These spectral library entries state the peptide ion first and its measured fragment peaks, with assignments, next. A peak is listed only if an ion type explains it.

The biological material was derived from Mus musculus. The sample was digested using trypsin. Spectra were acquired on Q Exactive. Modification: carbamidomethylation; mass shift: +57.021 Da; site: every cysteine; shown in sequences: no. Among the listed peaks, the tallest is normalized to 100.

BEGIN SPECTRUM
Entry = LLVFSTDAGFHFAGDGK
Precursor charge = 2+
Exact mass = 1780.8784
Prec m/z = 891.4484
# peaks
129.102 (Intensität 6) = y1-18
147.113 (Intensität 2) = y1
185.165 (Intensität 5) = int LV-28
199.181 (Intensität 50) = a2
204.135 (Intensität 19) = y2
213.160 (Intensität 5) = int LV
219.150 (Intensität 10) = int VF-28
227.176 (Intensität 100) = b2
235.106 (Intensität 3) = int FS
247.143 (Intensität 5) = int VF
326.245 (Intensität 23) = b3
376.183 (Intensität 10) = y4
447.220 (Intensität 13) = y5
451.187 (Intensität 4) = int FSTD
594.286 (Intensität 17) = y6
655.294 (Intensität 5) = y13^2
728.831 (Intensität 4) = y14^2
731.348 (Intensität 25) = y7
778.370 (Intensität 4) = y15^2
935.430 (Intensität 11) = y9
1006.480 (Intensität 22) = y10
1121.505 (Intensität 6) = y11
1222.557 (Intensität 10) = y12
1309.588 (Intensität 26) = y13
1456.656 (Intensität 24) = y14
END SPECTRUM
Match confidence: near certain

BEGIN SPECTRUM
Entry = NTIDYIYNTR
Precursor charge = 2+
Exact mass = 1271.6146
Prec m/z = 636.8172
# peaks
88.040 (Intensität 18) = immonium D
136.076 (Intensität 84) = immonium Y
175.119 (Intensität 75) = y1
188.103 (Intensität 58) = a2
198.088 (Intensität 74) = b2-18
201.124 (Intensität 14) = int ID-28
216.098 (Intensität 95) = b2
229.119 (Intensität 52) = int ID
311.173 (Intensität 13) = b3-18
427.182 (Intensität 14) = b4-17
553.274 (Intensität 62) = y4
666.361 (Intensität 43) = y5
829.417 (Intensität 85) = y6
944.450 (Intensität 100) = y7
END SPECTRUM
Match confidence: near certain

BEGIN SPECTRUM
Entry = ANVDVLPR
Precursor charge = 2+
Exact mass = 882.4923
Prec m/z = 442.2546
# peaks
70.066 (Intensität 17) = immonium P
72.082 (Intensität 62) = immonium V
86.097 (Intensität 25) = immonium L/I
87.056 (Intensität 3) = immonium N
88.040 (Intensität 5) = immonium D
112.087 (Intensität 4) = immonium R-17
158.093 (Intensität 11) = a2
169.061 (Intensität 32) = b2-17
175.119 (Intensität 22) = y1
186.088 (Intensität 100) = b2
186.123 (Intensität 15) = int NV-28
187.108 (Intensität 8) = int VD-28
214.119 (Intensität 3) = int NV
215.103 (Intensität 8) = int VD
255.145 (Intensität 26) = y2-17
268.130 (Intensität 6) = b3-17
272.172 (Intensität 26) = y2
285.156 (Intensität 5) = b3
314.171 (Intensität 4) = int VDV
329.146 (Intensität 2) = int NVD
368.231 (Intensität 4) = y3-17
383.155 (Intensität 6) = b4-17
385.256 (Intensität 27) = y3
400.184 (Intensität 2) = b4
484.325 (Intensität 64) = y4
599.352 (Intensität 61) = y5
698.419 (Intensität 21) = y6
709.382 (Intensität 2) = b7
END SPECTRUM
Match confidence: near certain

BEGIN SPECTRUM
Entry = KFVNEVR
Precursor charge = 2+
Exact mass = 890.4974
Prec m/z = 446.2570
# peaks
72.082 (Intensität 17) = immonium V
84.045 (Intensität 4) = immonium E-18
84.082 (Intensität 100) = immonium K-17
87.056 (Intensität 4) = immonium N
101.108 (Intensität 9) = a1
102.056 (Intensität 5) = immonium E
112.088 (Intensität 3) = immonium R-17
120.081 (Intensität 6) = immonium F
158.093 (Intensität 4) = y1-17
175.119 (Intensität 19) = y1
257.161 (Intensität 3) = y2-17
258.161 (Intensität 3) = b2-18
274.188 (Intensität 15) = y2
276.170 (Intensität 3) = b2
343.162 (Intensität 3) = int VNE
437.743 (Intensität 3) = precursor-17^2
517.274 (Intensität 7) = y4
616.342 (Intensität 22) = y5
763.411 (Intensität 22) = y6
END SPECTRUM
Match confidence: near certain